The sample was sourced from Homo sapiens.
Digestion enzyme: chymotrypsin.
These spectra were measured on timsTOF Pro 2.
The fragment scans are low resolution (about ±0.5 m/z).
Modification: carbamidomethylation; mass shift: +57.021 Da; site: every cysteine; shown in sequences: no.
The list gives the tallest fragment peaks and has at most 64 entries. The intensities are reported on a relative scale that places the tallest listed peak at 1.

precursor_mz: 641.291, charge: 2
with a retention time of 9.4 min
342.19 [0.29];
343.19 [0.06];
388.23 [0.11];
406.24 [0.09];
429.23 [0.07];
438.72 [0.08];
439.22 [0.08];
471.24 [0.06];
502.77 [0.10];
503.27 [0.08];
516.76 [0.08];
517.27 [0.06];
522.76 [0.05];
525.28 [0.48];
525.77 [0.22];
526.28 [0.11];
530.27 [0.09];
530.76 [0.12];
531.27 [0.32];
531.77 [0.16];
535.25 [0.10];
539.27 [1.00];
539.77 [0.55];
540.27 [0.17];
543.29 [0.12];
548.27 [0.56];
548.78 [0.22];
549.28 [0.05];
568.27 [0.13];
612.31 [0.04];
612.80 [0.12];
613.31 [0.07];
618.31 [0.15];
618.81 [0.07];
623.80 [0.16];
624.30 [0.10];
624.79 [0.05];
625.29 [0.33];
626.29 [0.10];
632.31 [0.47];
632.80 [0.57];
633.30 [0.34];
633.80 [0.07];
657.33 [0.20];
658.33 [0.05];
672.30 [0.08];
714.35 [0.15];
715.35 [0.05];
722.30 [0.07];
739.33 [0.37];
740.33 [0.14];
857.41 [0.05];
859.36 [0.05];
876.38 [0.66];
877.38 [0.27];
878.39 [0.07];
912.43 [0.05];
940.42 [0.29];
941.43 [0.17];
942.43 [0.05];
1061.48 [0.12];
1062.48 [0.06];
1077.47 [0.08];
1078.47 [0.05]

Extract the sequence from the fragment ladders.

Precursor neutral mass is 1280.567 Da (m/z 641.291, charge state 2+).

Beginning at water plus a proton (19.018), read the y ions from the C-terminus:
y2 342.19: +323.17 = maybe C(+57.02) + Y, or H + W; order not shown
y3 471.24: +129.05 = E
y4 568.27: +97.03 = P
y5 625.29: +57.02 = G
y6 739.33: +114.04 = N
y7 876.38: +137.05 = H
y9 1061.48: +185.10 = maybe A + N, or G + K/Q; order not shown
Remaining mass between the last y ion and MH+: 220.09 = maybe G + Y; order not shown

The b-ion series, read from the N-terminus, with a start of 1.007 (one proton):
b 406.24: +405.23 = a stretch of undetermined residues
b 543.29: +137.05 = H
b 657.33: +114.04 = N
b 714.35: +57.02 = G
b 940.42: +226.07 = maybe E + P, or L/I + L/I; order not shown
b 1077.47: +137.05 = H
(MH+ - H2O) less the final b ion: 186.09 = W

Reading, N- to C-terminus: [220.09 Da][185.10 Da]HNGPEHW (unresolved stretches are given as masses).

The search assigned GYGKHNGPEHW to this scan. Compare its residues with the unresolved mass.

GY weighs 220.085, for the gap of 220.09.
GK weighs 185.116, for the gap of 185.10.
The peptide's calculated mass is 1280.569 Da.

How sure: confident
Fragment annotation: 342.19 [y(2)] | 471.24 [y(3)] | 568.27 [y(4)] | 625.29 [y(5)] | 739.33 [y(6)] | 876.38 [y(7)] | 438.72 [y(7)^2] | 502.77 [y(8)^2] | 1061.48 [y(9)] | 531.27 [y(9)^2] | 612.80 [y(10)^2] | 406.24 [b(4)] | 543.29 [b(5)] | 657.33 [b(6)] | 714.35 [b(7)] | 940.42 [b(9)] | 1077.47 [b(10)] | 539.27 [b(10)^2] | 722.30 [y(6)-17] | 859.36 [y(7)-17] | 388.23 [b(4)-18] | 525.28 [b(5)-18] | 912.43 [a(9)] | 632.31 [precursor-18^2] | 626.29 [y(5) M+1] | 658.33 [b(6) M+1] | 715.35 [b(7) M+1] | 740.33 [y(6) M+1] | 877.38 [y(7) M+1] | 941.43 [b(9) M+1] | 1062.48 [y(9) M+1] | 1078.47 [b(10) M+1]